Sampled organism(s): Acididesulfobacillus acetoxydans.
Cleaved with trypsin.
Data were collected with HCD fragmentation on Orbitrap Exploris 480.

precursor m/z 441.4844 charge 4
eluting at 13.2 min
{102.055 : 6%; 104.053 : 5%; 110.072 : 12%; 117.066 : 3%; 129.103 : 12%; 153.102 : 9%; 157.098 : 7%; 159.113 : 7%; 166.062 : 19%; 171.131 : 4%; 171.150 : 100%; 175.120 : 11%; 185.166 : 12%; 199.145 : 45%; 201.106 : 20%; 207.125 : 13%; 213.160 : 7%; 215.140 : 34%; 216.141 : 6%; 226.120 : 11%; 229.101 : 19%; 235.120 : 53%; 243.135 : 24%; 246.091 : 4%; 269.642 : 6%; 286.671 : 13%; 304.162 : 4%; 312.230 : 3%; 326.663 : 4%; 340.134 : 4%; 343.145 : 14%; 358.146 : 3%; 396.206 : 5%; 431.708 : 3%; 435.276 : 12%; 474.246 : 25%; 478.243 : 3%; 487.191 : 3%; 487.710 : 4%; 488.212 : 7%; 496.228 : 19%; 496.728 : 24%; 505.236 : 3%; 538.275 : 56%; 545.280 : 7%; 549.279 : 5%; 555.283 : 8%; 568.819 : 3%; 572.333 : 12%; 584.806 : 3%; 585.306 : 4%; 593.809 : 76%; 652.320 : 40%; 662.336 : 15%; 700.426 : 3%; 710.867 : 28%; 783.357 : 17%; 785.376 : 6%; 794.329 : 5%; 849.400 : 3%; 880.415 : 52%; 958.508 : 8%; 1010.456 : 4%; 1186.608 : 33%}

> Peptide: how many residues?
Residues: 15.

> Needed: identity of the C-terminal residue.
Arginine, R.

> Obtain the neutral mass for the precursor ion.
1761.908 Da, the result of (m/z minus 1.00728) times 4.

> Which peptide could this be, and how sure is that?
VGSVPHPMEEKHFIR
P(correct): 99%

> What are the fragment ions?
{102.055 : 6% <E immonium>; 104.053 : 5% <M immonium>; 110.072 : 12% <H immonium>; 117.066 : 3% <?>; 129.103 : 12% <a(2)+>; 153.102 : 9% <?>; 157.098 : 7% <b(2)+>; 159.113 : 7% <?>; 166.062 : 19% <?>; 171.131 : 4% <?>; 171.150 : 100% <?>; 175.120 : 11% <y(1)+>; 185.166 : 12% <?>; 199.145 : 45% <?>; 201.106 : 20% <?>; 207.125 : 13% <?>; 213.160 : 7% <?>; 215.140 : 34% <?>; 216.141 : 6% <?>; 226.120 : 11% <b(3)-H2O+>; 229.101 : 19% <?>; 235.120 : 53% <?>; 243.135 : 24% <?>; 246.091 : 4% <?>; 269.642 : 6% <?>; 286.671 : 13% <y(4)++>; 304.162 : 4% <?>; 312.230 : 3% <?>; 326.663 : 4% <?>; 340.134 : 4% <internal PME-H2O>; 343.145 : 14% <?>; 358.146 : 3% <internal PME>; 396.206 : 5% <y(9)+++>; 431.708 : 3% <?>; 435.276 : 12% <y(3)+>; 474.246 : 25% <y(11)+++>; 478.243 : 3% <?>; 487.191 : 3% <internal PMEE>; 487.710 : 4% <?>; 488.212 : 7% <?>; 496.228 : 19% <?>; 496.728 : 24% <?>; 505.236 : 3% <?>; 538.275 : 56% <?>; 545.280 : 7% <y(8)++>; 549.279 : 5% <?>; 555.283 : 8% <y(14)+++>; 568.819 : 3% <?>; 572.333 : 12% <y(4)+>; 584.806 : 3% <y(9)-H2O++>; 585.306 : 4% <y(9)-H2O++ isotope>; 593.809 : 76% <y(9)++>; 652.320 : 40% <?>; 662.336 : 15% <y(10)++>; 700.426 : 3% <y(5)+>; 710.867 : 28% <y(11)++>; 783.357 : 17% <?>; 785.376 : 6% <?>; 794.329 : 5% <?>; 849.400 : 3% <?>; 880.415 : 52% <?>; 958.508 : 8% <y(7)+>; 1010.456 : 4% <?>; 1186.608 : 33% <y(9)+>}
Probably co-isolated: VVLEPMNPHER (3+, m/z 440.90): b(2)+ 199.145, y(2)+ 304.162, b(3)+ 312.230, y(4)+ 538.275, y(5)+ 652.320, y(6)+ 783.357, y(7)+ 880.415